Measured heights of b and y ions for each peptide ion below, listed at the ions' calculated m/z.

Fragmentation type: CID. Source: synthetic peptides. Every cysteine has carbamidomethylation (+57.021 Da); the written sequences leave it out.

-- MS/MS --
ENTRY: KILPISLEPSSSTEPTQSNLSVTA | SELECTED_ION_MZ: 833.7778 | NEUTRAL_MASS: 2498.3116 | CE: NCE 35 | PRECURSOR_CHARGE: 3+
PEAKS
355.270 (rel. 2) [b3] 447.787 (rel. 2) [b8^2+] 539.829 (rel. 4) [b10^2+] 565.407 (rel. 6) [b5] 652.439 (rel. 2) [b6] 677.385 (rel. 5) [b13^2+] 691.362 (rel. 3) [y7] 741.906 (rel. 72) [b14^2+]
765.523 (rel. 17) [b7] 790.432 (rel. 5) [b15^2+] 819.421 (rel. 7) [y8] 894.566 (rel. 21) [b8] 904.986 (rel. 9) [b17^2+] 920.468 (rel. 1) [y9] 948.502 (rel. 4) [b18^2+] 1005.523 (rel. 6) [b19^2+]
1017.521 (rel. 42) [y10] 1062.065 (rel. 14) [b20^2+] 1105.581 (rel. 10) [b21^2+] 1146.564 (rel. 24) [y11] 1155.115 (rel. 100) [b22^2+] 1205.639 (rel. 4) [b23^2+] 1334.643 (rel. 1) [y13] 1482.805 (rel. 3) [b14]

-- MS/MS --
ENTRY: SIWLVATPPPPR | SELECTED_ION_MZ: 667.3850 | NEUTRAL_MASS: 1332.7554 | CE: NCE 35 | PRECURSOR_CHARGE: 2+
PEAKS
369.224 (rel. 3) [y3] 387.203 (rel. 2) [b3] 466.277 (rel. 6) [y4] 500.287 (rel. 7) [b4] 563.330 (rel. 100) [y5] 567.327 (rel. 8) [y10^2+] 599.355 (rel. 12) [b5] 735.415 (rel. 23) [y7]
771.440 (rel. 56) [b7] 834.483 (rel. 6) [y8] 868.493 (rel. 1) [b8] 947.567 (rel. 3) [y9] 965.545 (rel. 2) [b9]

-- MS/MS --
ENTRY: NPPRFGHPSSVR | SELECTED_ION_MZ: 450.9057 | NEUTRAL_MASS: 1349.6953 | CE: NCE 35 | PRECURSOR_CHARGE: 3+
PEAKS
175.119 (rel. 6) [y1] 212.103 (rel. 5) [b2] 273.156 (rel. 100) [y5^2+] 274.187 (rel. 6) [y2] 341.685 (rel. 4) [y6^2+] 361.219 (rel. 12) [y3] 403.706 (rel. 71) [b7^2+] 443.730 (rel. 2) [y8^2+]
495.749 (rel. 2) [b9^2+] 521.781 (rel. 6) [y9^2+] 545.304 (rel. 83) [y5] 570.307 (rel. 96) [y10^2+] 588.799 (rel. 1) [b11^2+] 612.325 (rel. 1) [b5] 618.833 (rel. 15) [y11^2+] 669.347 (rel. 4) [b6]
806.406 (rel. 36) [b7]

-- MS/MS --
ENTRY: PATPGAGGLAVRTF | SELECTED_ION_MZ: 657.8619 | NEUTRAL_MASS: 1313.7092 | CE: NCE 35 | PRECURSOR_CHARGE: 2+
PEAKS
267.134 (rel. 1) [y2] 270.145 (rel. 20) [b3] 423.235 (rel. 11) [y3] 424.219 (rel. 3) [b5] 495.256 (rel. 5) [b6] 522.303 (rel. 9) [y4] 523.293 (rel. 99) [y11^2+] 524.799 (rel. 10) [b12^2+]
552.278 (rel. 3) [b7] 573.817 (rel. 42) [y12^2+] 575.322 (rel. 11) [b13^2+] 593.341 (rel. 16) [y5] 609.299 (rel. 4) [b8] 706.425 (rel. 5) [y6] 722.383 (rel. 4) [b9] 763.446 (rel. 8) [y7]
793.420 (rel. 3) [b10] 820.468 (rel. 27) [y8] 891.505 (rel. 11) [y9] 892.489 (rel. 9) [b11] 948.526 (rel. 11) [y10] 1045.579 (rel. 100) [y11] 1048.590 (rel. 2) [b12] 1146.627 (rel. 13) [y12]
1217.664 (rel. 2) [y13]

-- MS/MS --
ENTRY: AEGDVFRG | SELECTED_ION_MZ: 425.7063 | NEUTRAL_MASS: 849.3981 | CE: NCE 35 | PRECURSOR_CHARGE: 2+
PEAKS
201.087 (rel. 38) [b2] 232.140 (rel. 3) [y2] 258.108 (rel. 4) [b3] 373.135 (rel. 11) [b4] 379.209 (rel. 26) [y3] 388.190 (rel. 11) [b7^2+] 390.188 (rel. 4) [y7^2+] 472.204 (rel. 12) [b5]
478.277 (rel. 15) [y4] 593.304 (rel. 6) [y5] 619.272 (rel. 2) [b6] 650.326 (rel. 100) [y6]

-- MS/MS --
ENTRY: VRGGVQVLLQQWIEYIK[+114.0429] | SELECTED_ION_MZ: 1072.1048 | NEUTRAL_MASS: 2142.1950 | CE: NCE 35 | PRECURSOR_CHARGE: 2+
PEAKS
313.198 (rel. 2) [b3] 370.220 (rel. 4) [b4] 374.240 (rel. 37) [y2] 461.795 (rel. 4) [b9^2+] 469.288 (rel. 23) [b5] 525.825 (rel. 3) [b10^2+] 537.303 (rel. 48) [y3] 589.854 (rel. 2) [b11^2+]
597.347 (rel. 19) [b6] 611.317 (rel. 2) [y8^2+] 666.346 (rel. 25) [y4] 682.893 (rel. 10) [b12^2+] 696.415 (rel. 53) [b7] 724.401 (rel. 4) [y10^2+] 739.436 (rel. 18) [b13^2+] 773.935 (rel. 6) [y11^2+]
779.430 (rel. 52) [y5] 803.957 (rel. 11) [b14^2+] 809.499 (rel. 68) [b8] 837.964 (rel. 12) [y12^2+] 885.489 (rel. 82) [b15^2+] 887.499 (rel. 5) [y13^2+] 916.009 (rel. 12) [y14^2+] 922.583 (rel. 96) [b9]
942.031 (rel. 39) [b16^2+] 944.520 (rel. 38) [y15^2+] 965.509 (rel. 41) [y6] 1022.571 (rel. 15) [y16^2+] 1050.642 (rel. 97) [b10] 1093.568 (rel. 8) [y7] 1178.700 (rel. 51) [b11] 1221.626 (rel. 25) [y8]
1334.710 (rel. 28) [y9] 1364.780 (rel. 46) [b12] 1447.794 (rel. 33) [y10] 1477.864 (rel. 100) [b13] 1546.863 (rel. 3) [y11] 1606.906 (rel. 83) [b14] 1674.921 (rel. 6) [y12] 1769.970 (rel. 62) [b15]
1773.990 (rel. 2) [y13] 1883.054 (rel. 72) [b16] 1888.033 (rel. 5) [y15]

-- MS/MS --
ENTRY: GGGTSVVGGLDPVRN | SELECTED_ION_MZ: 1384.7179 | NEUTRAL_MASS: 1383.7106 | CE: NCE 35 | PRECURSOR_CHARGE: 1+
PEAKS
485.283 (rel. 100) [y4] 713.394 (rel. 2) [y6] 827.437 (rel. 3) [y8] 900.442 (rel. 6) [b11] 926.505 (rel. 2) [y9] 1025.574 (rel. 3) [y10] 1096.563 (rel. 1) [b13] 1252.664 (rel. 46) [b14]
1270.675 (rel. 64) [y13] 1327.696 (rel. 3) [y14]

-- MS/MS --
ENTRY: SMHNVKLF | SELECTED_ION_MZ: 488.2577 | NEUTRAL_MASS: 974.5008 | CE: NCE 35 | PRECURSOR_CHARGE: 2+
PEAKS
166.086 (rel. 6) [y1] 219.080 (rel. 8) [b2] 253.670 (rel. 2) [y4^2+] 279.170 (rel. 13) [y2] 285.129 (rel. 2) [b5^2+] 349.176 (rel. 5) [b6^2+] 356.139 (rel. 12) [b3] 379.221 (rel. 100) [y6^2+]
405.718 (rel. 64) [b7^2+] 407.265 (rel. 12) [y3] 444.742 (rel. 7) [y7^2+] 470.182 (rel. 50) [b4] 506.334 (rel. 6) [y4] 569.250 (rel. 18) [b5] 620.377 (rel. 15) [y5] 697.345 (rel. 14) [b6]
757.436 (rel. 17) [y6] 810.429 (rel. 8) [b7]

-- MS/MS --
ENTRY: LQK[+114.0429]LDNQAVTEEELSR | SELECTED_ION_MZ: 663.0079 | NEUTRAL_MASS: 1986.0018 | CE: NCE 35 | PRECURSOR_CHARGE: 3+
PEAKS
242.150 (rel. 6) [b2] 242.648 (rel. 2) [b3^2+] 262.151 (rel. 10) [y2] 356.703 (rel. 3) [b5^2+] 375.235 (rel. 8) [y3] 413.725 (rel. 3) [b6^2+] 432.209 (rel. 7) [y7^2+] 477.754 (rel. 11) [b7^2+]
481.743 (rel. 6) [y8^2+] 484.288 (rel. 9) [b3] 504.278 (rel. 34) [y4] 513.272 (rel. 20) [b8^2+] 517.262 (rel. 2) [y9^2+] 562.807 (rel. 31) [b9^2+] 581.291 (rel. 2) [y10^2+] 597.372 (rel. 7) [b4]
613.330 (rel. 10) [b10^2+] 633.320 (rel. 26) [y5] 638.312 (rel. 6) [y11^2+] 677.852 (rel. 8) [b11^2+] 695.826 (rel. 2) [y12^2+] 712.399 (rel. 7) [b5] 742.373 (rel. 6) [b12^2+] 752.368 (rel. 7) [y13^2+]
762.363 (rel. 26) [y6] 806.894 (rel. 13) [b13^2+] 826.442 (rel. 3) [b6] 863.411 (rel. 100) [y7] 873.437 (rel. 19) [y14^2+] 906.952 (rel. 7) [b15^2+] 937.466 (rel. 1) [y15^2+] 954.500 (rel. 3) [b7]
962.479 (rel. 32) [y8] 1025.537 (rel. 6) [b8] 1033.516 (rel. 9) [y9] 1124.606 (rel. 6) [b9]

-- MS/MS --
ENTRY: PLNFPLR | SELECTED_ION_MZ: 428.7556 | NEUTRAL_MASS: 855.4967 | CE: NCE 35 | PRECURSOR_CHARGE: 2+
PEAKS
175.119 (rel. 2) [y1] 211.144 (rel. 23) [b2] 325.187 (rel. 15) [b3] 385.256 (rel. 23) [y3] 472.255 (rel. 6) [b4] 532.324 (rel. 23) [y4] 646.367 (rel. 100) [y5] 682.392 (rel. 1) [b6]
759.451 (rel. 13) [y6]

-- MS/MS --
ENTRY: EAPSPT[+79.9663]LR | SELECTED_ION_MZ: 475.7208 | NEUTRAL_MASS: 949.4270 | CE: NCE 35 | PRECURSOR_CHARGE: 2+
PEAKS
175.119 (rel. 5) [y1] 201.087 (rel. 2) [b2] 288.203 (rel. 3) [y2] 327.155 (rel. 3) [y5^2+] 375.681 (rel. 100) [y6^2+] 385.172 (rel. 5) [b4] 411.199 (rel. 2) [y7^2+] 469.217 (rel. 4) [y3]
566.270 (rel. 23) [y4] 653.302 (rel. 3) [y5] 750.355 (rel. 8) [y6]

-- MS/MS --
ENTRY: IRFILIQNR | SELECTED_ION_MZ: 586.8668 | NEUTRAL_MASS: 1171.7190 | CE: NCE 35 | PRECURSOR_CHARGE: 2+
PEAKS
175.119 (rel. 18) [y1] 265.676 (rel. 1) [b4^2+] 270.192 (rel. 22) [b2] 289.162 (rel. 10) [y2] 322.218 (rel. 6) [b5^2+] 378.740 (rel. 5) [y6^2+] 378.760 (rel. 1) [b6^2+] 417.261 (rel. 30) [b3]
442.789 (rel. 6) [b7^2+] 452.274 (rel. 8) [y7^2+] 499.811 (rel. 13) [b8^2+] 530.305 (rel. 100) [y4] 643.389 (rel. 61) [y5] 756.473 (rel. 70) [y6] 884.572 (rel. 27) [b7] 903.541 (rel. 86) [y7]
998.615 (rel. 32) [b8] 1059.642 (rel. 1) [y8]

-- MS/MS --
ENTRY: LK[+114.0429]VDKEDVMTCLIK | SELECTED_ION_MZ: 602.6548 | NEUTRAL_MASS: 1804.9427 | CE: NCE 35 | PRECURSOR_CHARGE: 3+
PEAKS
187.144 (rel. 1) [y3^2+] 260.197 (rel. 4) [y2] 317.683 (rel. 2) [y5^2+] 349.713 (rel. 3) [b5^2+] 356.229 (rel. 20) [b2] 373.281 (rel. 4) [y3] 383.204 (rel. 8) [y6^2+] 414.235 (rel. 13) [b6^2+]
432.738 (rel. 2) [y7^2+] 455.298 (rel. 16) [b3] 471.748 (rel. 34) [b7^2+] 490.251 (rel. 2) [y8^2+] 521.282 (rel. 30) [b8^2+] 533.312 (rel. 12) [y4] 554.772 (rel. 3) [y9^2+] 570.325 (rel. 12) [b4]
586.803 (rel. 16) [b9^2+] 618.820 (rel. 9) [y10^2+] 634.359 (rel. 58) [y5] 637.326 (rel. 7) [b10^2+] 676.333 (rel. 20) [y11^2+] 698.420 (rel. 8) [b5] 717.342 (rel. 22) [b11^2+] 725.868 (rel. 100) [y12^2+]
765.400 (rel. 92) [y6] 773.884 (rel. 22) [b12^2+] 827.462 (rel. 6) [b6] 830.426 (rel. 12) [b13^2+] 846.937 (rel. 18) [y13^2+] 864.468 (rel. 21) [y7] 942.489 (rel. 11) [b7] 979.495 (rel. 14) [y8]
1041.557 (rel. 9) [b8] 1108.538 (rel. 4) [y9] 1172.598 (rel. 1) [b9]